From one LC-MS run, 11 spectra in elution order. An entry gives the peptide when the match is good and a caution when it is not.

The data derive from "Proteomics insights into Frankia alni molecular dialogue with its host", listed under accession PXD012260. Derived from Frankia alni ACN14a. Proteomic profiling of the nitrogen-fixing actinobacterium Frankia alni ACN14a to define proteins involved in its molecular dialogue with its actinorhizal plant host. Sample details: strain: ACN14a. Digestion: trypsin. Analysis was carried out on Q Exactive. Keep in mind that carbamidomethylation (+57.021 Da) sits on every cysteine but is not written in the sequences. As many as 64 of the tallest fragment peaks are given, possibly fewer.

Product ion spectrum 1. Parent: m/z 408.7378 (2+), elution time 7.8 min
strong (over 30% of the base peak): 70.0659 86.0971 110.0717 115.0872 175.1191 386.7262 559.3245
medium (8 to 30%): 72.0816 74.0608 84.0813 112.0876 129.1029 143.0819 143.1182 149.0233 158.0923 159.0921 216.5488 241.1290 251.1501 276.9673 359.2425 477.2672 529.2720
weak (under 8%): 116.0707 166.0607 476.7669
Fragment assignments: y1 = 175.12 | y5 = 559.32 | Imm-L/I = 86.10 | y1-NH3 = 158.09 | Imm-R-NH3 = 112.09 | b2-NH3 = 241.13 | b5 = 529.27 | y3 = 359.24 | a1 = 74.06
Top candidate: TRAEALR
Probability: 75%

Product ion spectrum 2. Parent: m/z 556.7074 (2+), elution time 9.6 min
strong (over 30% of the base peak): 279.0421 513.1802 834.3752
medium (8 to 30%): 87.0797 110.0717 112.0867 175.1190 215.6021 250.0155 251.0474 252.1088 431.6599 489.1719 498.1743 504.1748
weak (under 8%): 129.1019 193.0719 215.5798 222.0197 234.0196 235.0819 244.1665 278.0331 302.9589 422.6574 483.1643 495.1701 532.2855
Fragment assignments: -
Top candidate: no peptide assigned

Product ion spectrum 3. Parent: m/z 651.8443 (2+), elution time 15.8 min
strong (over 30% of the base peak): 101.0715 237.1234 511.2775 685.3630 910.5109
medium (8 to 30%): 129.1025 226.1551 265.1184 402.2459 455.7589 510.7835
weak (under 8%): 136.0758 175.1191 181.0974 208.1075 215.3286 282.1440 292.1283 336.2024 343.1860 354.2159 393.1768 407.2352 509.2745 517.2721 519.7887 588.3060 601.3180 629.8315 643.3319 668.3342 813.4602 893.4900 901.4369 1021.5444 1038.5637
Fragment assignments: y8 = 910.51 | a2 = 237.12 | Imm-Q = 101.07 | y9-NH3²⁺ = 511.28 | y9-H2O²⁺ = 510.78 | b2 = 265.12 | y8²⁺ = 455.76 | y1 = 175.12 | b3 = 393.18 | y9-NH3 = 1021.54 | internal YQ = 292.13 | y9 = 1038.56 | y8-NH3 = 893.49 | prec-NH3²⁺ = 643.33 | Imm-Y = 136.08 | y10²⁺ = 601.32 | y9²⁺ = 519.79 | b5-H2O = 668.33
Top candidate: TYQHRGGRTAR
Probability: 65%

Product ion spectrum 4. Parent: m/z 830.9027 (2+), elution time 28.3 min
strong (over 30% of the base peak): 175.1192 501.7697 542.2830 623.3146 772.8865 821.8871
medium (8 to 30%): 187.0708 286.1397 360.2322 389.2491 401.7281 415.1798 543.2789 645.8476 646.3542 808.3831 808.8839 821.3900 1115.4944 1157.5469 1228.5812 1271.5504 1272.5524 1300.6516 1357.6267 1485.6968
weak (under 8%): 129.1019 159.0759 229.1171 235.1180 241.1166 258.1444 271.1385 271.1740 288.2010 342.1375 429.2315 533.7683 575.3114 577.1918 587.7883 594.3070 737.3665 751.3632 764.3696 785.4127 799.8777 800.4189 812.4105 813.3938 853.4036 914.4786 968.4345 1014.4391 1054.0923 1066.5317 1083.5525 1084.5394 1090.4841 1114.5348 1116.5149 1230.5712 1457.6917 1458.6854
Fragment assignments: -
Top candidate: not identified

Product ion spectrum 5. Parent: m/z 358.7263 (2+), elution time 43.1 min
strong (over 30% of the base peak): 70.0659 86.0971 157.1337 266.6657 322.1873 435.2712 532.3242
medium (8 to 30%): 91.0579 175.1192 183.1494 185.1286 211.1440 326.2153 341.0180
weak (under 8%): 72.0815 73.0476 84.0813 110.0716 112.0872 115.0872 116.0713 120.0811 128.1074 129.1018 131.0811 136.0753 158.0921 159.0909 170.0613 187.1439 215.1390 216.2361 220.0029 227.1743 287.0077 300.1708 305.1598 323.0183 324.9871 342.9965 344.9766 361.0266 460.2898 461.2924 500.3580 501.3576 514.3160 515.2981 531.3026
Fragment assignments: -
Top candidate: no reliable match

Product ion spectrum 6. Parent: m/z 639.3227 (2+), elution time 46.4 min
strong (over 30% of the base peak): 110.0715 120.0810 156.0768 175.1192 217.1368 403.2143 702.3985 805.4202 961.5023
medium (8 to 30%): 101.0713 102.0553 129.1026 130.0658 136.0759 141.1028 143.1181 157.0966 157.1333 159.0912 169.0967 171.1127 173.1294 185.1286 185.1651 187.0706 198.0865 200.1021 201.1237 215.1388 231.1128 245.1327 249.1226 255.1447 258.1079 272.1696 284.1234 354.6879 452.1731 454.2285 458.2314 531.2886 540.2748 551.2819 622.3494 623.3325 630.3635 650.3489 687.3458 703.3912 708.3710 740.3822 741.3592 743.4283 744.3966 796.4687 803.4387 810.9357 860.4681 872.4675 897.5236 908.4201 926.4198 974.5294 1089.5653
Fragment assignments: Imm-F = 120.08 | y1 = 175.12 | y5 = 531.29 | a2 = 249.12 | y6 = 630.36 | a1 = 102.06 | y7 = 743.43 | y8 = 872.47
Top candidate: EFEELVGAEVR
Probability: 60%

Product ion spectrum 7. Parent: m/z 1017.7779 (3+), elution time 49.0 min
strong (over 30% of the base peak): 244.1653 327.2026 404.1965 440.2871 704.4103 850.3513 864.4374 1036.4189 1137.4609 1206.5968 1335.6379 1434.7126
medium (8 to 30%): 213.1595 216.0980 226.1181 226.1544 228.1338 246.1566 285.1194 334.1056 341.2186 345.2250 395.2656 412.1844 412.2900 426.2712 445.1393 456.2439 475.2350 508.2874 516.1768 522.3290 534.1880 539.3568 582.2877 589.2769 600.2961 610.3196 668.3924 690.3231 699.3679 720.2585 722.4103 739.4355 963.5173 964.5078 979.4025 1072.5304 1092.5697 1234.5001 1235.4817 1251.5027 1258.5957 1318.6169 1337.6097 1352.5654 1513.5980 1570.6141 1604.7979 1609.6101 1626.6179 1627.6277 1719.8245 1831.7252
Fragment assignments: -
Top candidate: no reliable match
Part of the spectrum fits: ATAADGLVENEVCPVYVAR/2 at m/z 1017.50, with y2 = 246.16 | y3 = 345.23 | y4 = 508.29 | b7 = 600.30 | b8 = 699.37 | y6 = 704.41 | y7 = 864.44 | y10 = 1206.60 | y11 = 1335.64 | y12 = 1434.71

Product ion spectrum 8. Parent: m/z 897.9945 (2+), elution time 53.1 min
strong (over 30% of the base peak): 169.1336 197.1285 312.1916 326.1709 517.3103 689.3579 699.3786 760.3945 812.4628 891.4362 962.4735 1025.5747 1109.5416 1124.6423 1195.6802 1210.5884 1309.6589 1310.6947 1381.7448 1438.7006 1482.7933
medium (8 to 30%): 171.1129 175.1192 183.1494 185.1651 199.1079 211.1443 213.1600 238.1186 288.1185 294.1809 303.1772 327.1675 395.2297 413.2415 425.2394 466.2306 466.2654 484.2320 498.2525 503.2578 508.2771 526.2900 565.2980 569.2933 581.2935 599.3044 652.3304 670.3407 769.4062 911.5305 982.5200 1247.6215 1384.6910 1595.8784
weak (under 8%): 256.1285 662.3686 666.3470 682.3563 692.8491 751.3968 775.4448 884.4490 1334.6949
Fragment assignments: y7 = 699.38 | y10 = 1025.57 | y8 = 812.46 | y15 = 1482.79 | y11 = 1124.64 | internal PV-CO = 169.13 | y12 = 1195.68 | y14 = 1381.74 | internal PV = 197.13 | b3 = 312.19 | b2 = 199.11 | y9 = 911.53 | y1 = 175.12 | b3-H2O = 294.18 | b6 = 599.30 | a2 = 171.11 | b4 = 413.24 | b7 = 670.34 | y3 = 303.18 | internal PI-CO = 183.15 | b4-H2O = 395.23 | b7-H2O = 652.33 | internal PITAD = 498.25 | internal PI = 211.14 | y16 = 1595.88 | b5-H2O = 466.27 | y5 = 503.26 | internal VL = 213.16 | b8 = 769.41 | b10 = 982.52 | internal TAD = 288.12 | internal PITADA = 569.29 | internal VL-CO = 185.17 | b6-H2O = 581.29 | b8-H2O = 751.40 | y7-NH3 = 682.36
Top candidate: TPITADAVNVLPVAEAGR as its M+1 isotope
Probability: 90%
Elemental formula: C78H132N22O26; Calculated mass: 1792.9683 Da
Probable second peptide in the scan: GTPVEVTFAMAGDQTIR/2 at m/z 896.95, with b3 = 256.13 | y4 = 517.31 | y6 = 689.36 | y7 = 760.39 | y8 = 891.44 | y9 = 962.47 | y10 = 1109.54 | y11 = 1210.59 | y12 = 1309.66 | y13 = 1438.70

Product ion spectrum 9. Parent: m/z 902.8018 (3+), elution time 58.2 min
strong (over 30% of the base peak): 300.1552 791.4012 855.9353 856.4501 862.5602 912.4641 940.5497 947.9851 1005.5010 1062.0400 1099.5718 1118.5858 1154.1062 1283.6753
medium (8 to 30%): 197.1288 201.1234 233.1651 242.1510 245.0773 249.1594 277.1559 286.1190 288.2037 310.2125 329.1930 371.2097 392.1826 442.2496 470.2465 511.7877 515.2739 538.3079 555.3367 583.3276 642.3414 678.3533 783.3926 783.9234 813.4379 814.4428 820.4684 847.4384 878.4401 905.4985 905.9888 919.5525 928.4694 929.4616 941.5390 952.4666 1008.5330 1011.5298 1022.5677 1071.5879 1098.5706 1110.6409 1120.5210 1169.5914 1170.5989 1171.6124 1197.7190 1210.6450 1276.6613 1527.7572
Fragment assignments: -
Top candidate: no confident match

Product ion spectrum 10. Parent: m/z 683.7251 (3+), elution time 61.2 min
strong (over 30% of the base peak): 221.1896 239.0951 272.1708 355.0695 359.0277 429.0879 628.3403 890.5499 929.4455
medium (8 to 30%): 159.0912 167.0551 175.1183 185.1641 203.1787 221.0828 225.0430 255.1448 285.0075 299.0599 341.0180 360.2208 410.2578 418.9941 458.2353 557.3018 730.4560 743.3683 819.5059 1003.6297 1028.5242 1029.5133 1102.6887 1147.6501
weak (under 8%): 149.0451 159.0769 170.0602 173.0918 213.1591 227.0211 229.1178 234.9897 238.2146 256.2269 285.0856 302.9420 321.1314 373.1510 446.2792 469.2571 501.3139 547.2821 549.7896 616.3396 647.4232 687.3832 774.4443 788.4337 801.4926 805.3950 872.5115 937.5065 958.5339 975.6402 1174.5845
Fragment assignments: -
Top candidate: no confident match

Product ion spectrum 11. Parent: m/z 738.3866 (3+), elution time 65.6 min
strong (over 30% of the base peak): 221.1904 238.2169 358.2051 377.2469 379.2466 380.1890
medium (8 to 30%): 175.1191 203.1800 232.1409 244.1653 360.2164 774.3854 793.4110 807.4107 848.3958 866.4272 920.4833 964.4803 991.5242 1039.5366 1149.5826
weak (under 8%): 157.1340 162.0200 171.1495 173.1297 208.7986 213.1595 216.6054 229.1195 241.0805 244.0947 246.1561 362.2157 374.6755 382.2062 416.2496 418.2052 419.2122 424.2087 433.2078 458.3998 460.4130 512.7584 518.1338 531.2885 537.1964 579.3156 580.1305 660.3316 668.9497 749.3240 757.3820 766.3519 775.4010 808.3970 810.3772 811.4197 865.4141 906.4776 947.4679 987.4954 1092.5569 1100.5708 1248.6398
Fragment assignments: -
Top candidate: unassigned
Part of the spectrum fits: QEGNHTVVVVGGEIDVYTAPK/3 at m/z 738.04, with y2 = 244.17 | y4 = 416.25 | y5 = 579.32 | b7 = 766.35 | y7 = 793.41 | b8 = 865.41 | b9 = 964.48 | y10 = 1092.56 | y11 = 1149.58 | y12 = 1248.64